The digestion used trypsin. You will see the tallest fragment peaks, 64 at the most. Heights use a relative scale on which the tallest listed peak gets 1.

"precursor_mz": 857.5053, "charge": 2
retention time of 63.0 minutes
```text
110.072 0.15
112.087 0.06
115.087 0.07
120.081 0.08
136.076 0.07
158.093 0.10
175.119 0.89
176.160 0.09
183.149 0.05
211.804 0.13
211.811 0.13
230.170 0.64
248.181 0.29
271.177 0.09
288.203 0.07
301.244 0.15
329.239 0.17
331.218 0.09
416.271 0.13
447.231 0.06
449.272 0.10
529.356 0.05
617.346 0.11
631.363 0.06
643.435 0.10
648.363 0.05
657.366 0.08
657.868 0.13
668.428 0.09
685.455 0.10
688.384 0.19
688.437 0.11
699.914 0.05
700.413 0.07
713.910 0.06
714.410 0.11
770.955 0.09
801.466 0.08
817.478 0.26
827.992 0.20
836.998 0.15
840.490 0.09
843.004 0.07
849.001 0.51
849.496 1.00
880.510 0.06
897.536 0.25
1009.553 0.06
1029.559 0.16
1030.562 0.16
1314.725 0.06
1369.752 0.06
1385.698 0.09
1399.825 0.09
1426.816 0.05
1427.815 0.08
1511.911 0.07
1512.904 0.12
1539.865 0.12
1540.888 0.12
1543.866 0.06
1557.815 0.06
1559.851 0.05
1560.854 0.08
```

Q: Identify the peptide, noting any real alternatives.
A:
1) [+229.1629]-VSIRPDEISSIIR 99%

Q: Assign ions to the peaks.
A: 175.119 y1 +R | 288.203 y2 +I | 688.437 y6 | 817.478 y7 +E | 1029.559 y9 +PD | 329.239 b1 +[+229.1629]-V | 416.271 b2 +S | 529.356 b3 +I | 685.455 b4 +R | 897.536 b6 +PD | 449.272 b6^2 | 657.366 b10^2 | 1426.816 b11 +I | 713.910 b11^2 | 158.093 y1-17 | 271.177 y2-17 | 668.428 b4-17 | 880.510 b6-17 | 1009.553 b7-17 | 648.363 b10-18^2 | 301.244 a1 | 849.001 precursor-17^2 | 112.087 imm R-17 | 230.170 whole tag | 849.496 precursor-17^2+i | 1030.562 y9+i | 1427.815 b11+i

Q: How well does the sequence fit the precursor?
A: Theoretical m/z 857.5067; mass error -1.6 ppm.

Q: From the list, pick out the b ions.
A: b1, b2, b3, b4, b6, b10 and b11.

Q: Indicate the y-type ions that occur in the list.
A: y1, y2, y6, y7 and y9.

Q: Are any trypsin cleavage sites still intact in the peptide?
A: None present.